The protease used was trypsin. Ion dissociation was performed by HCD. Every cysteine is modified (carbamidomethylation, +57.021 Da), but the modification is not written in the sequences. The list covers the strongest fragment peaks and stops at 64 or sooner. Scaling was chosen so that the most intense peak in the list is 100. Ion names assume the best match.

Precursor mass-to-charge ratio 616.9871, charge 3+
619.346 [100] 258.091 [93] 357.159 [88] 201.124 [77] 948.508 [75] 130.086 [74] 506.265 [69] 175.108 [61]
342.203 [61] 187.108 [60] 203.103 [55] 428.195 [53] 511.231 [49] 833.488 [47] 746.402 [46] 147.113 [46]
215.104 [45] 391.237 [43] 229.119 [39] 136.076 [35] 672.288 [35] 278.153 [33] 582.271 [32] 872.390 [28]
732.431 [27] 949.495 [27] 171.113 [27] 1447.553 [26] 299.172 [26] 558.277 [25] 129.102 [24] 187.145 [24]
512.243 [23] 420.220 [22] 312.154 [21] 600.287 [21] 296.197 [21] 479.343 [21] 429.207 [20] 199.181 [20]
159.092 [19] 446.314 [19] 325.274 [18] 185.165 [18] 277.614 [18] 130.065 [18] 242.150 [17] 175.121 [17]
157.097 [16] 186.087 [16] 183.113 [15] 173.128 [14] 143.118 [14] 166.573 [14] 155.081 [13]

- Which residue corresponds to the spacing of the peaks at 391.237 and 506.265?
  Observed 115.028, residue mass 115.027, matched to aspartate (D).

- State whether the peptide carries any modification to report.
  None.

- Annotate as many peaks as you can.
  147.11 y1 +K; 278.15 y2 +M; 391.24 y3 +L; 506.27 y4 +D; 619.35 y5 +I; 732.43 y6 +I; 833.49 y7 +T; 948.51 y8 +D; 203.10 b2 +TT; 129.10 y1-H2O; 130.09 y1-NH3; 175.11 a2; 342.20 internal-IID; 357.16 internal-PCV; 428.20 internal-PCVA

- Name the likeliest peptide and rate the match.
  TTPCVATAVDTIIDLMK
Probability correct: 99%
Alternative assignments: none found

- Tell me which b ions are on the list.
  b2.

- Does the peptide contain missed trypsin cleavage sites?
  Missed cleavages: none.